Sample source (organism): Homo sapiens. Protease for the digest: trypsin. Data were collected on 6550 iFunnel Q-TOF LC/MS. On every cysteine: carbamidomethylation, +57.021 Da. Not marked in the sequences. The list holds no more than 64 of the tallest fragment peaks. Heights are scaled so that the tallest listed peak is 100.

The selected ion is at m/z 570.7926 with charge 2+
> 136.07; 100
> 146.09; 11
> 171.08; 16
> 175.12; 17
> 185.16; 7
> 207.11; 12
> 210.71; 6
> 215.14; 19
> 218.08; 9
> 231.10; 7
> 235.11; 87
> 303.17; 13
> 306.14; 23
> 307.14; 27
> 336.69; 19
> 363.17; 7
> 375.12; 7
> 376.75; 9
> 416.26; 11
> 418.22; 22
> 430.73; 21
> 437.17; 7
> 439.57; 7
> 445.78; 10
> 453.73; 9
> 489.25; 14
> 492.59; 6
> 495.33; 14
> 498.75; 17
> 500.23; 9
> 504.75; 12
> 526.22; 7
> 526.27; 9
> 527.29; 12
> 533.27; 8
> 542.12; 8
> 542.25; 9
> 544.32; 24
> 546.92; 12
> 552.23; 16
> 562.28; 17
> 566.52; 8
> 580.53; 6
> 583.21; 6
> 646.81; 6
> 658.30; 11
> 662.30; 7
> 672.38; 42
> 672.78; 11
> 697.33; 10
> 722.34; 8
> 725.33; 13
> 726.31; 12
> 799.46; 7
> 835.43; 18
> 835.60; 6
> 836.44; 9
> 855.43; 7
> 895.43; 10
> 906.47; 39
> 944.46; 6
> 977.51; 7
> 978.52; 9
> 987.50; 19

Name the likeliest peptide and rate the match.
YAAYQQLQR
Match probability: 0.99

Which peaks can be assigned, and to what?
y1+: 175.12
y2+: 303.17
y3+: 416.26
y4+: 544.32
y5+: 672.38
y5++: 336.69
y6+: 835.43
y6++: 418.22
y7+: 906.47
y7++: 453.73
y8+: 977.51
y8++: 489.25
b2+: 235.11
b3+: 306.14
b6+: 725.33
y4-NH3+: 527.29
a2+: 207.11
a6+: 697.33
p-NH3++: 562.28
int AYQ: 363.17
int YQQL: 533.27
immonium Y: 136.07